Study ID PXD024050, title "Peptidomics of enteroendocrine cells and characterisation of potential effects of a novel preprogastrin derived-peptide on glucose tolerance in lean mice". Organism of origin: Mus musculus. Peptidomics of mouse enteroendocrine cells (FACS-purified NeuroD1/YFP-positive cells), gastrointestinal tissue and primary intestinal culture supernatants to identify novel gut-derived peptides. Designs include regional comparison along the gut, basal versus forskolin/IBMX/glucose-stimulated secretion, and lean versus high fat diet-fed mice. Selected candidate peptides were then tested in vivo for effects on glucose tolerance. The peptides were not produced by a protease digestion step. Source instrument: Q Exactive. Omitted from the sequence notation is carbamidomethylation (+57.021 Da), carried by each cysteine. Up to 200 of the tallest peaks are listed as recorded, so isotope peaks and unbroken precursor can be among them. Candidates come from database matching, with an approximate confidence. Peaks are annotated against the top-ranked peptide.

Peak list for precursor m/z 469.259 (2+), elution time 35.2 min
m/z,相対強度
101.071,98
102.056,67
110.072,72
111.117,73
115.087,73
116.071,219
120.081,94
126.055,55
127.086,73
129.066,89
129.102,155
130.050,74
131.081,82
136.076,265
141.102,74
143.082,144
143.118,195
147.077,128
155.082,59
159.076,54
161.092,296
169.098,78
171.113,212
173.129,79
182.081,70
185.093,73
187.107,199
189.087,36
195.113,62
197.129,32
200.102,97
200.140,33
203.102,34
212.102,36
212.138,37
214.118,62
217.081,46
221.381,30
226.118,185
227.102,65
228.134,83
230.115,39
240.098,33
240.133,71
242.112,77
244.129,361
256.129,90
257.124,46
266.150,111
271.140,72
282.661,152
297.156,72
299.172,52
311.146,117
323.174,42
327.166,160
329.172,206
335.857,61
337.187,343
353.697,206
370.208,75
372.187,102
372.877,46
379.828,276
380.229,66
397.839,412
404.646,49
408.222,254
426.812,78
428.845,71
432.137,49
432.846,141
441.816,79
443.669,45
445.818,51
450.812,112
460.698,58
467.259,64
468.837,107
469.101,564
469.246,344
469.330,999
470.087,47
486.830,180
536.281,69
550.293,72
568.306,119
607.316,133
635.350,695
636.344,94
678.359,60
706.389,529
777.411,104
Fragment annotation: {"161.09": "y2", "568.31": "y7", "171.11": "b2", "228.13": "b3", "299.17": "b4", "370.21": "b5", "467.26": "b6", "635.35": "b8", "706.39": "b9", "143.08": "y2-H2O", "214.12": "y3-H2O", "143.12": "a2", "200.14": "a3", "200.10": "internal AGA", "240.13": "internal AAP", "266.15": "internal APP", "271.14": "internal AGAA", "297.16": "internal GAAP", "337.19": "internal AAPP", "408.22": "internal PPAAA"}
ID: VAGAAPPAAAAA (very high, 99%)
PTMs: none; Theoretical neutral mass: 936.5029 Da; Cleavages seen: 8 of 11; Neutral mass: 936.503 Da; Stretches of unproven order: V1-A2, P7-A8